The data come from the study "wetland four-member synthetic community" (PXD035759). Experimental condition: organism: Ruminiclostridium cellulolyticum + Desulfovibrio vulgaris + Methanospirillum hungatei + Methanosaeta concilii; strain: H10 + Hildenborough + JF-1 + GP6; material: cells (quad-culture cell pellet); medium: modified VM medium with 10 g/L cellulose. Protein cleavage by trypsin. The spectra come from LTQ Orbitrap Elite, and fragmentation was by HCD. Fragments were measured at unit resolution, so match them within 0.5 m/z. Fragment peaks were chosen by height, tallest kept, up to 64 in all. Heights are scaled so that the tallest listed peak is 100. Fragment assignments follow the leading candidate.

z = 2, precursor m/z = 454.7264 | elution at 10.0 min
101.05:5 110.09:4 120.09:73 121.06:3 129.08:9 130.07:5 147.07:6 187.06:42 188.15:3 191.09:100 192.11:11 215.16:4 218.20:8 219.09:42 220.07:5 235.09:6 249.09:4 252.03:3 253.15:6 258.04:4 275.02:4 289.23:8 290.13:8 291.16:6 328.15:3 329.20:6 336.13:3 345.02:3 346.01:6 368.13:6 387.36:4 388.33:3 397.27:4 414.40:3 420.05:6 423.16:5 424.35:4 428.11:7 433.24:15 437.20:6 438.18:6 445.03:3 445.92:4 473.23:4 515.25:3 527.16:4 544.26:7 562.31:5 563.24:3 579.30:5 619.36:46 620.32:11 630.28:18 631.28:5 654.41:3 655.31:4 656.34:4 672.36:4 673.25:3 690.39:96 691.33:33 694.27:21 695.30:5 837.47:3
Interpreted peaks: [(120.09, "imm. F"), (129.08, "y1-H2O"), (147.07, "y1"), (191.09, "a2"), (218.20, "y2"), (219.09, "b2"), (290.13, "b3"), (433.24, "y4"), (544.26, "y5-H2O"), (562.31, "y5"), (619.36, "y6"), (620.32, "y6 M+1"), (672.36, "y7-H2O"), (690.39, "y7"), (837.47, "y8")]
Peptide: AFAGESQAK
Assignment confidence: firm, 99%
Mods: none
Molecular formula: C39H61N11O14
Precursor neutral mass: 907.438 Da